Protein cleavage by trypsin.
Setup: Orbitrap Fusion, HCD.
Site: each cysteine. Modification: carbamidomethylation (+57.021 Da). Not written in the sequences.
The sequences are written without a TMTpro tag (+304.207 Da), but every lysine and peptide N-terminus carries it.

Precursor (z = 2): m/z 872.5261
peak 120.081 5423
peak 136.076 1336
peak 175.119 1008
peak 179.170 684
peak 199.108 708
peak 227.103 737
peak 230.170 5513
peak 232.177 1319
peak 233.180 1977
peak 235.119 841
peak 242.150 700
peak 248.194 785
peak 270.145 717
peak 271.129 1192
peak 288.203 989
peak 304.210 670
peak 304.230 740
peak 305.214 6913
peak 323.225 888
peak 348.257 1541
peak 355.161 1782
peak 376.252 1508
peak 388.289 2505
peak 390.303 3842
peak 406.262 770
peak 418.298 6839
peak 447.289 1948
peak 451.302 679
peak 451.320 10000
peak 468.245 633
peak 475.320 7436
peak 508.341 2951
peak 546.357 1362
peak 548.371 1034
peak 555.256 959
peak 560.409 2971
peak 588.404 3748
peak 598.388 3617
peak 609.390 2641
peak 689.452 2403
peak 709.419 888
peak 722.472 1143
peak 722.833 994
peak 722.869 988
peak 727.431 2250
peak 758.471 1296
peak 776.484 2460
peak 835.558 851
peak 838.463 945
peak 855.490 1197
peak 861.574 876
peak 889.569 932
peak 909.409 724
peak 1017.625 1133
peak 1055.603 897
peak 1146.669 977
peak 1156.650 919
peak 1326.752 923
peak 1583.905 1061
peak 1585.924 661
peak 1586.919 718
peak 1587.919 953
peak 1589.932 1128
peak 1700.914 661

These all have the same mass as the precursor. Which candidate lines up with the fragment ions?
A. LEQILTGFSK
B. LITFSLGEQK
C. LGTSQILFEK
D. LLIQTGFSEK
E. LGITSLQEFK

LGITSLQEFK, listed as E.

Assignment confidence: 99%
Fragment ions:
y1 +K 451.320
y2 +F 598.388
y3 +E 727.431
y4 +Q 855.490
y6 +SL 1055.603
y7 +T 1156.650
y9 +GI 1326.752
b1 +L 418.298
b2 +G 475.320
b3 +I 588.404
b4 +T 689.452
b5 +S 776.484
b6 +L 889.569
b7 +Q 1017.625
b8 +E 1146.669
y3-H2O 709.419
y4-NH3 838.463
b5-H2O 758.471
a1 390.303
a3 560.409
a6 861.574
internal LQ 242.150
immonium F 120.081
cleaved tag 305.214